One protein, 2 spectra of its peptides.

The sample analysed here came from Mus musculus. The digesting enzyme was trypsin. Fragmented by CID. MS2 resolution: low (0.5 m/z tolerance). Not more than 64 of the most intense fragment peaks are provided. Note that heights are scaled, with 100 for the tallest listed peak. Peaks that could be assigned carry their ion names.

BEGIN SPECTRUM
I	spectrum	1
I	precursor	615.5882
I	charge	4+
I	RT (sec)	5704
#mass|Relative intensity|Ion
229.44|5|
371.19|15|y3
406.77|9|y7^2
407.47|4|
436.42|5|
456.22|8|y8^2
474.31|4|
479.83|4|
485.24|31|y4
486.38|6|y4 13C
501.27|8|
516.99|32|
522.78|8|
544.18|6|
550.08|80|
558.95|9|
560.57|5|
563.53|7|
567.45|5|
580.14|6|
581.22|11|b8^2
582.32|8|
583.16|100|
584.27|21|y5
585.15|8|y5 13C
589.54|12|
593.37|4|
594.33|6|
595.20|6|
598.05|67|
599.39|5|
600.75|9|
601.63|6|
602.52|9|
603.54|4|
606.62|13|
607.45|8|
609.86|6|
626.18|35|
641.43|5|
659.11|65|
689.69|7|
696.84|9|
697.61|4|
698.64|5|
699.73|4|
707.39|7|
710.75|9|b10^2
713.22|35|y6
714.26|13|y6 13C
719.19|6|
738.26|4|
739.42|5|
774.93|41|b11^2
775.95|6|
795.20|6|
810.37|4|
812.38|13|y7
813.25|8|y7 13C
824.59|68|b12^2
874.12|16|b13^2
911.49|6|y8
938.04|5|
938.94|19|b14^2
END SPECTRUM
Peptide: (tmt)-AFLDFHSLPYQVVEVNPVR (confident)

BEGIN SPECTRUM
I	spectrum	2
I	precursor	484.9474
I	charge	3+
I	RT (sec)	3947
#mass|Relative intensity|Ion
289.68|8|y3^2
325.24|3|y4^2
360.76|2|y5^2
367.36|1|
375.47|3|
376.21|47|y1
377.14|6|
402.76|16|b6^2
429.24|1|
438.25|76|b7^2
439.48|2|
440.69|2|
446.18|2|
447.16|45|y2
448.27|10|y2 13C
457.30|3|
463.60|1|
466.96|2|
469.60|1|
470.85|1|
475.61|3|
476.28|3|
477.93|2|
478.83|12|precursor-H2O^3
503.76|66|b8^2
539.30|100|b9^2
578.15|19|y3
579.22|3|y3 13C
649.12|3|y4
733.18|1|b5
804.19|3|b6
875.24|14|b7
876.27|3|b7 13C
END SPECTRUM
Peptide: (tmt)-FGAVEAAMAK(tmt) (confident)

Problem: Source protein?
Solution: Prostaglandin E synthase 2 (Ptges2, Q8BWM0).

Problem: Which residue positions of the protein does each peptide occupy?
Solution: AFLDFHSLPYQVVEVNPVR (117-135), FGAVEAAMAK (269-278).

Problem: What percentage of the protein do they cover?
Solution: Residues covered: 29; residues in the protein: 384; coverage: 8%.